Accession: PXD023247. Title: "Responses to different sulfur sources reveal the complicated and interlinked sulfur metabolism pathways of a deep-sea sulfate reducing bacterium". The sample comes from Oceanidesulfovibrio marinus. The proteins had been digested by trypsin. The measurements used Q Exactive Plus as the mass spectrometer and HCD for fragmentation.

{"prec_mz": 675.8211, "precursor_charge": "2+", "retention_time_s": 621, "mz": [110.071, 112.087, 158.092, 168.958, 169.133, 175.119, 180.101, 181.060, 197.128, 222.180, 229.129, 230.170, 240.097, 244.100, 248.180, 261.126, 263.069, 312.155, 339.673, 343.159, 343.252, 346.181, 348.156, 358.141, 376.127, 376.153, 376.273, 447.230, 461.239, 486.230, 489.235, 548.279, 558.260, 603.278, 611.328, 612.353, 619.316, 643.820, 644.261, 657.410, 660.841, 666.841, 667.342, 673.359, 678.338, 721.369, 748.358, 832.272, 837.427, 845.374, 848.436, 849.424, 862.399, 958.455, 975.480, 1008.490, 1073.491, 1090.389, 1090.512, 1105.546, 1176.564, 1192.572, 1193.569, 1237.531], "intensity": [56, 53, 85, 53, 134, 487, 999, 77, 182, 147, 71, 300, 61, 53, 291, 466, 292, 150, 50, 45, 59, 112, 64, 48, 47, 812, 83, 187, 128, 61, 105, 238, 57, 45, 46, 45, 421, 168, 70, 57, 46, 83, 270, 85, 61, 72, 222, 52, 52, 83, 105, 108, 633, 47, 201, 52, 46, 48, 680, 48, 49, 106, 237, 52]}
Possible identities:
- IM(ox)DINEATTGNR 99%
Molecular formula: C53H91N17O22S; Monoisotopic mass: 1349.6245 Da; Intensity explained: 59%; Bonds covered: 10 of 11; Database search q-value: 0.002; Source protein: NADH-quinone oxidoreductase subunit D (DQK91_08940, A0A6P1ZI24); Protein positions: 134-145; Taxon: Oceanidesulfovibrio marinus
Ion assignments: 175.119: y1; 346.181: y3; 447.230: y4; 548.279: y5; 619.316: y6; 748.358: y7; 862.399: y8; 975.480: y9; 1090.512: y10; 1237.531: y11; 261.126: b2; 376.153: b3; 489.235: b4; 603.278: b5; 158.092: y1-NH3; 845.374: y8-NH3; 958.455: y9-NH3; 1073.491: y10-NH3; 197.128: b2-CH4SO; 312.155: b3-CH4SO; 358.141: b3-H2O; 348.156: a3; 461.239: a4; 643.820: precursor-CH4SO²⁺; 263.069: M(ox)D internal; 343.159: DIN internal; 112.087: immonium R-NH3